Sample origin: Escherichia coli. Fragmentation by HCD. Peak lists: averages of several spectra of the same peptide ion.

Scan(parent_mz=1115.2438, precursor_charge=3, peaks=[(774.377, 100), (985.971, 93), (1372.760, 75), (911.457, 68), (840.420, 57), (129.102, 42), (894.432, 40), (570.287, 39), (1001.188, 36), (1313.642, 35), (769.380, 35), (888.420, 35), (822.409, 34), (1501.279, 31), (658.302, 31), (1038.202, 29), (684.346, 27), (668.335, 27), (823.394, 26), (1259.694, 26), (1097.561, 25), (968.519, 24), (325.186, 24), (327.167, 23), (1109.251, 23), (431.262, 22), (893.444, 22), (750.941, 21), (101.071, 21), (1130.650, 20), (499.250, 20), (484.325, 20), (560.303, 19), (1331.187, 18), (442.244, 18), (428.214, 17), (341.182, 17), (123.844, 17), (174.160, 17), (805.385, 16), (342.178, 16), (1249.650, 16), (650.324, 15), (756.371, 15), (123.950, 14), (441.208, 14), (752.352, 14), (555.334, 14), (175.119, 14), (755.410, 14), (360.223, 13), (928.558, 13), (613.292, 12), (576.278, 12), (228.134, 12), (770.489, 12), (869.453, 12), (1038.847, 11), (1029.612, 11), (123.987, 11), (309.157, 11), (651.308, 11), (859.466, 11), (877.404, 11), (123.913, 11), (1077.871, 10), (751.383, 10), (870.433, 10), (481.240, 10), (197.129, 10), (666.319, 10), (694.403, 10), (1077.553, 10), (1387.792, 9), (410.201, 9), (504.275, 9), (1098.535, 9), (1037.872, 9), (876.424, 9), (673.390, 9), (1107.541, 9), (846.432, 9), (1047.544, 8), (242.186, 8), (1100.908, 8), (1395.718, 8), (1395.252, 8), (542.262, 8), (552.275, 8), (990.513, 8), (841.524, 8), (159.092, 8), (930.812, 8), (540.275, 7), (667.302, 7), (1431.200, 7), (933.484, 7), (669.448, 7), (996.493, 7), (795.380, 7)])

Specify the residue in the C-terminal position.
Arginine, written R.

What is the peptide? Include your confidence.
{"ITQPDKYSGFLNNYSDLKETTSATGKPVLR": "99%"}

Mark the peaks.
101.071 imm Q
175.119 y1
197.129 b2-H2O
325.186 b3-H2O
484.325 y4
669.448 y6
694.403 y13^2+
750.941 y14^2+
770.489 y7
841.524 y8
846.432 b7
928.558 y9
933.484 b8
1001.188 y27^3+
1029.612 y10
1047.544 y19^2+
1077.553 y29^3+
1077.871 y29^3+ M+1
1098.535 b19-H2O^2+
1107.541 b19^2+
1109.251 p-H2O^3+
1130.650 y11
1249.650 y23^2+
1259.694 y12
1331.187 y24^2+
1387.792 y13
1395.252 y25^2+
1501.279 y27^2+